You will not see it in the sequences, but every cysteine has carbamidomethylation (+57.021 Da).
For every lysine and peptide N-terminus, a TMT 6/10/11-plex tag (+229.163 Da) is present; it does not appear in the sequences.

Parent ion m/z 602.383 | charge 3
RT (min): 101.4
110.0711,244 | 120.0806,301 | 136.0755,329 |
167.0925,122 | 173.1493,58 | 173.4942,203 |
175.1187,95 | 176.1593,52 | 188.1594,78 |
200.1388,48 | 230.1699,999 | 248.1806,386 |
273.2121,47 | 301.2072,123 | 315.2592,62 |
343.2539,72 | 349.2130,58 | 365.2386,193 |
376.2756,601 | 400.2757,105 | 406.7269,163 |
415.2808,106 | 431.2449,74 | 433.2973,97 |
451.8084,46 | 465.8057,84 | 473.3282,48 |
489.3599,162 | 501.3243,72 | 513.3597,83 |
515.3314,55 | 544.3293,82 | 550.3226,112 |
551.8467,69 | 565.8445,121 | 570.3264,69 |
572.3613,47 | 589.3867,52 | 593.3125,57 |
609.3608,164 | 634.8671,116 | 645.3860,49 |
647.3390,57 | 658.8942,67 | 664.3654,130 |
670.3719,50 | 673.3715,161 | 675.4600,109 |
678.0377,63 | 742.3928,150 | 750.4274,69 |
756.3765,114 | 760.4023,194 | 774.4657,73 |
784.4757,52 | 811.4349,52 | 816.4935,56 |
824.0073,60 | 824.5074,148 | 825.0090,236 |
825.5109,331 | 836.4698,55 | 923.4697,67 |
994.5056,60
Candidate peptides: {"LKETAESVLK": 0.99}
Molecular formula: C73[13C]12H148N15[15N]3O23 | Observed mass: 1804.127 Da | Order not fixed by the main ion series: K2-E3
Explained peaks: {"376.28": "y1", "489.36": "y2", "675.46": "y4", "343.25": "b1", "415.28": "b3(2+)", "465.81": "b4(2+)", "501.32": "b5(2+)", "565.84": "b6(2+)", "609.36": "b7(2+)", "658.89": "b8(2+)", "315.26": "a1", "230.17": "tag ion"}

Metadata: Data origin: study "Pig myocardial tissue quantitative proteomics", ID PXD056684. Sample organism: Sus scrofa domesticus. The protein sample was treated with trypsin for digestion. The fragmentation method was HCD, and the measurements were made on Orbitrap Fusion.